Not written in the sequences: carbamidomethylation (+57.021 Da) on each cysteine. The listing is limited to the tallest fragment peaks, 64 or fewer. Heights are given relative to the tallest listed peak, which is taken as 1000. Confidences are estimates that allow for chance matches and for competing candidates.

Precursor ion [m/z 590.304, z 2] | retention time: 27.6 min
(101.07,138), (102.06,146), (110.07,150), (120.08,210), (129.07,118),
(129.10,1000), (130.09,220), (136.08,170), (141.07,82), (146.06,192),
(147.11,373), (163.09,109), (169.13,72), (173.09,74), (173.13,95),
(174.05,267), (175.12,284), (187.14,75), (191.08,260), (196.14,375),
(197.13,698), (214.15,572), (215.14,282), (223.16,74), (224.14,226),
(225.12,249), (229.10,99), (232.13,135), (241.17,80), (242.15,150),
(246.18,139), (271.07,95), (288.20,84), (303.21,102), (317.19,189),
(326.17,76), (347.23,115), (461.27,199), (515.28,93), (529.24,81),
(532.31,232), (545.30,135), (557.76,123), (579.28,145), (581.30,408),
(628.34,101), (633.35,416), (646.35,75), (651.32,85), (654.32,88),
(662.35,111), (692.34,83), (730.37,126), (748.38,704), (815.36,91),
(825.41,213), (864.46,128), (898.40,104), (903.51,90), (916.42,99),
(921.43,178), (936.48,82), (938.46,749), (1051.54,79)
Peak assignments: 101.07 [a1] | 129.10 [y1-H2O] | 130.09 [y1-NH3] | 147.11 [y1] | 173.09 [TA internal] | 214.15 [a2] | 224.14 [b2-H2O] | 225.12 [b2-NH3] | 242.15 [b2] | 246.18 [y2] | 347.23 [y3] | 461.27 [y4] | 515.28 [y5-NH3] | 529.24 [b4-H2O] | 532.31 [y5] | 581.30 [parent-H2O 2+] | 633.35 [y6] | 730.37 [y7-H2O] | 748.38 [y7] | 815.36 [b7-H2O] | 916.42 [b8-H2O] | 921.43 [y8-NH3] | 938.46 [y8] | 1051.54 [y9]
Call: QLW(kyn)DTANTVK
Estimated probability: 0.90
Not ruled out: none found
Bonds covered: 9 of 9
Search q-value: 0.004
From protein: Glycogen [starch] synthase, muscle (GYS1, P13807)
Precursor neutral mass: 1178.593 Da
Residues the ladder does not order: none

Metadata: Sample origin: Homo sapiens. Sample details: material: right atrium biopsy; clinical group: mitral valve regurgitation; fraction: 10. enzyme=trypsin. How were the spectra acquired? On Q Exactive, using HCD.